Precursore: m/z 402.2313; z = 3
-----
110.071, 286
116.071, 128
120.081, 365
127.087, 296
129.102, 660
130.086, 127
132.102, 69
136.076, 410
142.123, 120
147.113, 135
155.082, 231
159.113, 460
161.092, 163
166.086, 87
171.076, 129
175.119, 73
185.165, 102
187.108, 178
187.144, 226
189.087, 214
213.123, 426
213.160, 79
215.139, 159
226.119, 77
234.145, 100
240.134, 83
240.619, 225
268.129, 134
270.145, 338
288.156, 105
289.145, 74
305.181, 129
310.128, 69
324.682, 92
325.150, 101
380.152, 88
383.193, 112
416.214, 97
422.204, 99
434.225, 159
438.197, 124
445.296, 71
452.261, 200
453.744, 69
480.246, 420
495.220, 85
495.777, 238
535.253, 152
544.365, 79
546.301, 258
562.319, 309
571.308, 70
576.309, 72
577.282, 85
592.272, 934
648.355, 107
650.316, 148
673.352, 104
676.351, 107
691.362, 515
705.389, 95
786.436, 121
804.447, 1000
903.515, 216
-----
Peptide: ITSVLEKEASK
How sure: very high, 99%
Other candidates: nothing close
Elemental formula: C52H93N13O19 | Monoisotopic mass: 1203.6711 Da | Precursor error: +0.8 ppm | Intensity explained: 38% | Source protein: Peroxisomal bifunctional enzyme (EHHADH, Q08426) | Residues: 340-350 | Organism: Homo sapiens | Measured neutral mass: 1203.672 Da
Fragment matches: 129.102 = y1-H2O, 130.086 = y1-NH3, 147.113 = y1, 187.144 = a2, 215.139 = b2, 234.145 = y2, 288.156 = y3-NH3, 305.181 = y3, 416.214 = y4-H2O, 434.225 = y4, 452.261 = y8++, 495.777 = y9++, 546.301 = y10++, 562.319 = y5, 673.352 = y6-H2O, 691.362 = y6, 786.436 = y7-H2O, 804.447 = y7, 903.515 = y8

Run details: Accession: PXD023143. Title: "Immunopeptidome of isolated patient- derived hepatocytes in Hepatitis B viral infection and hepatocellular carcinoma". This one is from Homo sapiens. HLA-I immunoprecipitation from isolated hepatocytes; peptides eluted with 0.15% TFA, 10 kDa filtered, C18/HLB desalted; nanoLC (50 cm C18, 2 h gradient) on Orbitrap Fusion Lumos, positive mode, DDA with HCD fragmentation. Sample conditions: extract: HLA-I bound peptides (immunoprecipitation). Sample preparation did not include digestion with a protease. The mass spectrometer used was Orbitrap Fusion Lumos, with HCD as the fragmentation method.